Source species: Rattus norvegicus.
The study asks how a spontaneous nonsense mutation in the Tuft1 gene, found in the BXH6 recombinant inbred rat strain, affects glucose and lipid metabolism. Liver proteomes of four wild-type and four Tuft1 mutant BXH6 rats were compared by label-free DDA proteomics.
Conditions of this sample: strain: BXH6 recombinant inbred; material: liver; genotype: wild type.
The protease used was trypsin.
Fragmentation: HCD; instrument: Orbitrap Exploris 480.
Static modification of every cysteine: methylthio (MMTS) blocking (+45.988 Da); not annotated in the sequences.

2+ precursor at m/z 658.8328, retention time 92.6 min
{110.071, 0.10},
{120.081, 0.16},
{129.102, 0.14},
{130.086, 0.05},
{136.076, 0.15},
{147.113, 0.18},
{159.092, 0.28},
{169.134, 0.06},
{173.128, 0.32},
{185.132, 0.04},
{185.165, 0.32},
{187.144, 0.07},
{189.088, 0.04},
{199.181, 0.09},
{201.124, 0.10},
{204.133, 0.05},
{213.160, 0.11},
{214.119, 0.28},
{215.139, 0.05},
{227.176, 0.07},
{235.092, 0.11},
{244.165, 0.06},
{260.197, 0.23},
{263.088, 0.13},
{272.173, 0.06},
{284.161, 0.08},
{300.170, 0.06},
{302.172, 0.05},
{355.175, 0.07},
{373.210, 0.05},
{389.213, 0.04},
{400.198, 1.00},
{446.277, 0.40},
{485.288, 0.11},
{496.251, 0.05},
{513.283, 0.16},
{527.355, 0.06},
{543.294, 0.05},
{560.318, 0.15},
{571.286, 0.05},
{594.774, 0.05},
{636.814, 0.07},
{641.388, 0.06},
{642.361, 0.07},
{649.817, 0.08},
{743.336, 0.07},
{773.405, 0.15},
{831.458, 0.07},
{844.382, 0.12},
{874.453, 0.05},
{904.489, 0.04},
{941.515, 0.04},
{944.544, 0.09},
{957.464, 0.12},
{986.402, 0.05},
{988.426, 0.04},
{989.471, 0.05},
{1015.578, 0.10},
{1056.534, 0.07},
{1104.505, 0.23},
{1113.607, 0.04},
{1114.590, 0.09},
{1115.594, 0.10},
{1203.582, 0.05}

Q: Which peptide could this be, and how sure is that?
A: IVDDTPCPLLGK - 99%

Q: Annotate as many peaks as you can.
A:
147.113  y1
204.133  y2
527.355  y5
773.405  y7
874.453  y8
989.471  y9
1104.505  y10
1203.582  y11
213.160  b2
129.102  y1-18
130.086  y1-17
185.165  a2
Probable second peptide in the scan: CLVLTGFGGYDK/2 at m/z 659.81, with b2 263.088, y7 743.336, y8 844.382, y9 957.464, y10 1056.534